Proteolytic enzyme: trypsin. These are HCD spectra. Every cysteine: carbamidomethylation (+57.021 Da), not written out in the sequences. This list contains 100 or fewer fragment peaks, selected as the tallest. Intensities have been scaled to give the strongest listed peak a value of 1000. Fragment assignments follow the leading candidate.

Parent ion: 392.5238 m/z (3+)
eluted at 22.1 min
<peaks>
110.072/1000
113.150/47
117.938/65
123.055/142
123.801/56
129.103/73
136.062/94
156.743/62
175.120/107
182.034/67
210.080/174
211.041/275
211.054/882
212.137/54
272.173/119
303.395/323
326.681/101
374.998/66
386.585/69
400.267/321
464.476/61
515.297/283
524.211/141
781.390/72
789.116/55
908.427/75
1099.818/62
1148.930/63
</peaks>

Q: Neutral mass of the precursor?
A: Neutral mass: 1174.550 Da; formula: (m/z − 1.00728) × 3.

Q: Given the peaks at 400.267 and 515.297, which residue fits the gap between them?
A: A difference of 115.030 is observed; it matches aspartate (D), residue mass 115.027.

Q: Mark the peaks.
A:
175.120 → y1
272.173 → y2
400.267 → y3
515.297 → y4
326.681 → y5(2+)
781.390 → y6
524.211 → b4
110.072 → imm H

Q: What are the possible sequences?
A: HQEEHDKPR (confidence 99%)

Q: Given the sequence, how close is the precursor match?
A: Taking 392.5233 as the calculated m/z, the error equals +1.4 ppm.

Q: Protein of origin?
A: Levy, isoform A (levy, Q9W1N3), residues 61 to 69.

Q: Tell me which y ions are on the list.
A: y1, y2, y3, y4, y5 and y6.

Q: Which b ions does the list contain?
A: b4.